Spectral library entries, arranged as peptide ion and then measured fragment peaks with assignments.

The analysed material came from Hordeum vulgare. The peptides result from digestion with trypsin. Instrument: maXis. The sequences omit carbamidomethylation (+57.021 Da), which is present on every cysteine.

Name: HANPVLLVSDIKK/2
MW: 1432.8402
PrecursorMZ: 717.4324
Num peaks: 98
260.114 7
261.147 4
269.192 5
272.178 6
275.209 20 y2
282.121 5
282.176 6
287.150 4
294.145 5
294.181 20
296.134 5
298.144 6
305.138 100 b3-H2O
306.124 8 b3-NH3
309.239 3
310.210 6
312.180 5
322.202 5
323.149 58 b3
327.136 5
343.174 5
347.210 3
348.149 3
351.124 3
353.212 3
368.222 3
379.210 4
382.172 6
387.222 7
388.294 20 y3
397.214 4
402.248 4
415.222 5 internal LVSD
420.225 3
421.202 5
423.224 6
423.302 8 internal PVLL
426.201 7
429.167 3
429.238 3
430.708 6
435.181 3
435.247 3
445.229 4
450.257 4
454.231 6
461.256 4
470.217 4
476.233 5
477.151 4
488.250 5
489.737 8
490.237 11
494.278 6
502.273 5
503.316 9 y4
510.303 5
511.269 3
514.235 3
519.269 15 b5
519.316 5
528.309 7
535.294 6
541.162 3
551.292 10
553.261 3
567.276 3
570.320 3
580.341 3 b11(2+)
584.198 3
590.360 13 y5
595.310 5
603.326 3
604.364 6 y11-H2O(2+)
608.396 5
622.341 8
628.342 3
631.303 4
632.351 18 b6
635.265 5
670.365 3
689.425 11 y6
708.360 4
710.242 3
737.363 3
745.439 12 b7
747.320 8
748.491 3
802.509 12 y7
802.551 3
838.476 4
844.515 12 b8
877.446 4
915.587 11 y8
949.453 5
1046.575 12 b10
1111.713 11 y10
1225.771 8 y11
Certainty: near certain, 99%

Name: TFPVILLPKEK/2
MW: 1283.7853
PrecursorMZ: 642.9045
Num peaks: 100
260.198 8
261.160 9
273.114 7
274.144 11
282.217 5
283.136 17
284.128 11
284.210 6
288.206 9
298.139 7
308.164 11
310.135 7
310.214 35 internal PVI
312.187 5
314.162 6
325.163 9
325.188 8
329.093 9
329.174 12
330.192 7
334.152 5
339.163 6
343.184 10
344.125 8
346.178 19 b3
352.218 12
355.201 18 internal PKE
357.177 13
360.199 16
361.152 6
369.150 5
372.167 8
373.206 6
376.161 6
381.200 7
382.155 6
385.233 9
387.272 6
399.178 7
404.246 8 y3
409.209 12
419.214 5
423.301 29 internal PVIL
431.237 28
432.200 7
444.321 6
445.242 8 b4
448.170 6
453.216 7
456.287 6
460.290 6
465.240 8
469.224 10
476.218 9
480.218 6
481.251 8
483.300 21 y4-H2O
494.274 7
496.239 5
501.307 100 y4
501.375 8
515.252 8
518.845 9 y9(2+)
519.237 10
531.329 6
532.285 58
533.780 10
536.382 6 internal PVILL
540.254 6
540.318 7 b5-H2O
558.353 6
561.251 6
564.311 6
574.240 5
589.313 14
599.376 7
602.292 8
608.325 12
609.822 7
614.393 30 y5
626.288 6
630.361 32
645.370 11
662.359 9
672.439 5
679.332 6
727.479 37 y6
732.403 12
743.446 57
765.378 7
775.380 5
802.440 8
809.503 5
840.560 42 y7
890.516 9
891.518 12
907.438 7
917.506 8
939.626 11 y8
1036.682 15 y9
Certainty: near certain, 99%

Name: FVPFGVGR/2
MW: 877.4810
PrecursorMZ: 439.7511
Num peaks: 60
261.821 6
270.179 11
275.212 4
276.168 7
290.090 5
295.181 6
297.154 7
302.152 21 internal PFG
303.032 7
303.083 5
304.171 10
310.177 7
314.186 14 y3-NH3
321.041 6
322.192 10
323.111 5
326.158 6
331.208 10 y3
340.153 11
345.226 6
353.144 4
353.194 13
356.203 7
358.165 8
359.241 6
365.188 6
370.171 6
371.208 11 y4-NH3
373.225 20
377.245 4
378.201 5
385.736 5
388.233 86 y4
401.222 9
419.257 7
421.238 8
422.293 7
422.836 4
423.259 6
424.209 9
428.218 7
441.858 5
450.244 4
472.292 5
516.297 4
518.277 11 y5-NH3
520.317 4
530.287 5
535.302 100 y5
545.294 9
546.246 6
560.317 4
571.312 8
585.403 6
586.379 4
614.354 6
632.356 76 y6
632.431 5
674.368 6
820.445 9
Certainty: very likely, 90%

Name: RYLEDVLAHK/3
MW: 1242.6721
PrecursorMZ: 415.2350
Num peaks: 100
249.172 4
255.142 4
259.148 5
259.191 6
266.163 35 y2-H2O
271.177 7
274.126 7
275.151 18
275.181 5
280.131 5
282.196 5
284.173 55 y2
287.156 8
288.204 7
292.177 7 a2
294.191 4
295.822 5
296.152 5
300.130 4
303.149 11 b2-NH3
304.178 19
307.120 5
310.182 4
320.098 5
320.173 24 b2
322.143 4
322.188 36 internal LAH
323.160 4
325.153 8
325.198 7
326.183 13
331.144 25
337.198 10 y3-H2O
340.199 7
341.703 5 y6(2+)
343.212 65
344.682 5
355.213 56 y3
357.158 7
366.257 4
367.125 6
378.206 5
381.211 6
392.191 4
393.263 6
395.184 9
395.673 5
397.232 6
397.711 4 y7-NH3(2+)
401.224 6
401.290 6
403.182 5
405.260 38 a3
413.263 4
421.262 5 internal VLAH
424.214 12
429.189 4
433.258 69 b3
439.267 5
444.226 4
446.240 7
446.276 8
449.252 5
450.285 4 y4-H2O
451.705 4
453.209 5
454.254 5 y8-NH3(2+)
463.247 4
467.235 4
467.339 4
468.296 71 y4
480.271 39
480.321 5
490.269 4
508.287 6
514.382 4
517.273 5
534.302 15
545.275 8 b4-NH3
555.290 4
562.302 32 b4
565.307 6
567.367 25 y5
589.280 5
605.348 17
606.851 5
653.381 6
659.322 5 b5-H2O
660.315 12
662.351 5
666.360 5
667.356 9
677.330 100 b5
682.399 12 y6
700.437 6
738.393 5
757.381 6
776.400 21 b6
794.414 39 y7-NH3
908.499 7
Certainty: near certain, 99%